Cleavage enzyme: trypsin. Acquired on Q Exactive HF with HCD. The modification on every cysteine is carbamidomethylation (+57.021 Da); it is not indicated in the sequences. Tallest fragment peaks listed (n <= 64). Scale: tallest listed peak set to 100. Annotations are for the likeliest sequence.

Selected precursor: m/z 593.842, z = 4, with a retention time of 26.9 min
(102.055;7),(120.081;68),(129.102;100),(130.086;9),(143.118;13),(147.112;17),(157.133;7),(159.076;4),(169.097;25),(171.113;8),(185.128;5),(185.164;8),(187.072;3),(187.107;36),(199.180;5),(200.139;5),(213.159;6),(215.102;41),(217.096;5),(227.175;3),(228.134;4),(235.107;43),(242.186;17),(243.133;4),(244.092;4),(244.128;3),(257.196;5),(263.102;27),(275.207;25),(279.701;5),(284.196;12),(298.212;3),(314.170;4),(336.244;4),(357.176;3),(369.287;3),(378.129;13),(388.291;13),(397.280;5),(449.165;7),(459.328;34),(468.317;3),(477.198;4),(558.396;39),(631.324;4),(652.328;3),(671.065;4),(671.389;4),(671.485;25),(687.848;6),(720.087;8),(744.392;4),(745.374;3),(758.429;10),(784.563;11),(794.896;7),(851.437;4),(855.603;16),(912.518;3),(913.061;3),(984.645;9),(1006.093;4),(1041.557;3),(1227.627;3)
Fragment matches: 147.112 y1+ | 275.207 y2+ | 388.291 y3+ | 459.328 y4+ | 558.396 y5+ | 279.701 y5++ | 671.485 y6+ | 336.244 y6++ | 227.175 b2+ | 851.437 b16++ | 129.102 y1-H2O+ | 130.086 y1-NH3+ | 257.196 y2-H2O+ | 199.180 a2+ | 284.196 internal LVA | 314.170 internal EAL | 397.280 internal LVAL | 102.055 immonium E
Top candidate: LITEALSVSQERVGMSLVALKK (0.90)
Chemical formula: C104H186N28O32S
Calculated monoisotopic mass: 2371.3509 Da
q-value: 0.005
From protein: Histone H1t (H1-6, P22492)
Residues: 47-68
Observed mass: 2371.339 Da
Order not shown by the fragments: T3-S16